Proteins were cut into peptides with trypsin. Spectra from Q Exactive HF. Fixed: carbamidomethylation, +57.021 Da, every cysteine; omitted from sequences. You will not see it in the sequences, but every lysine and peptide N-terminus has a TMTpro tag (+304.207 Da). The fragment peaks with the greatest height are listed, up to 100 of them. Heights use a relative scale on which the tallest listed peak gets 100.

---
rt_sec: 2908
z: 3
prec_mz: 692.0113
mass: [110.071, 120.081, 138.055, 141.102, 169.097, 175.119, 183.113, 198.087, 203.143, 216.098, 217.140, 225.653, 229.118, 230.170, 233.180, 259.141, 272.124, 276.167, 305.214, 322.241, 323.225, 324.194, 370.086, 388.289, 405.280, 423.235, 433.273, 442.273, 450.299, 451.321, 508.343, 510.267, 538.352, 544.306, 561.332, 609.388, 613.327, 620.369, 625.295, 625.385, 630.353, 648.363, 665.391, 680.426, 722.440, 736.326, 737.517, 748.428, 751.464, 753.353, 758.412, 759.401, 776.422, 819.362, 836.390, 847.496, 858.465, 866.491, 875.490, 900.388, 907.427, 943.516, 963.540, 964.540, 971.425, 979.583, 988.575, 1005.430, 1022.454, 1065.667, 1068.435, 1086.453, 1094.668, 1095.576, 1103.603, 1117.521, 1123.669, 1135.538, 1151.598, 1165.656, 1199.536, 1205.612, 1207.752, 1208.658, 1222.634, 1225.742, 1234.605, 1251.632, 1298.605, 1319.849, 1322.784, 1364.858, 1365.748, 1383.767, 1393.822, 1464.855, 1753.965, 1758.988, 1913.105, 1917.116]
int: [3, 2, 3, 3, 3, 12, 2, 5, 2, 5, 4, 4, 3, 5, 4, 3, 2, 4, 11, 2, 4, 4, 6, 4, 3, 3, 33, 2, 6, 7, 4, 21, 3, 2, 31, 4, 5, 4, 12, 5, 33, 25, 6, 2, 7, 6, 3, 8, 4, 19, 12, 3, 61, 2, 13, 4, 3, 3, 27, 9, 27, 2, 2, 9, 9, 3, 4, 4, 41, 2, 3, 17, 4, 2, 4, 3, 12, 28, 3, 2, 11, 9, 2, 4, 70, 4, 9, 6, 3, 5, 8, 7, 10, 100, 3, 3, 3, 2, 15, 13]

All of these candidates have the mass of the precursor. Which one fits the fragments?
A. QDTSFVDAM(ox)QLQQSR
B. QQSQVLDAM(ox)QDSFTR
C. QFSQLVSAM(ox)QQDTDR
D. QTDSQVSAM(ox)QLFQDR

Choice B (QQSQVLDAM(ox)QDSFTR). Matched b and y ion counts: 3 for A, 18 for B, 3 for C and 2 for D.

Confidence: near certain, 99%
Annotation:
| m/z | ion |
|---|---|
| 776.422 | b4 |
| 1022.454 | y9-CH4SO |
| 433.273 | b1 |
| 630.353 | b3-H2O |
| 561.332 | b2 |
| 1135.538 | y10-CH4SO |
| 907.427 | y8-CH4SO |
| 875.490 | b5 |
| 648.363 | b3 |
| 510.267 | y4 |
| 753.353 | y6 |
| 1086.453 | y9 |
| 836.390 | y7-CH4SO |
| 758.412 | b4-H2O |
| 175.119 | y1 |
| 625.295 | y5 |
| 1199.536 | y10 |
| 305.214 | tag ion |
| 971.425 | y8 |
| 1234.605 | y11-CH4SO |
| 900.388 | y7 |
| 748.428 | a4 |
| 736.326 | y6-NH3 |
| 276.167 | y2 |
| 988.575 | b6 |
| 847.496 | a5 |
| 620.369 | a3 |
| 1103.603 | b7 |
| 423.235 | y3 |
| 1298.605 | y11 |
| 1068.435 | y9-H2O |
| 405.280 | a1 |
| 259.141 | y2-NH3 |
| 759.401 | b4-NH3 |
| 858.465 | b5-NH3 |
| 120.081 | imm. F |
| 544.306 | b2-NH3 |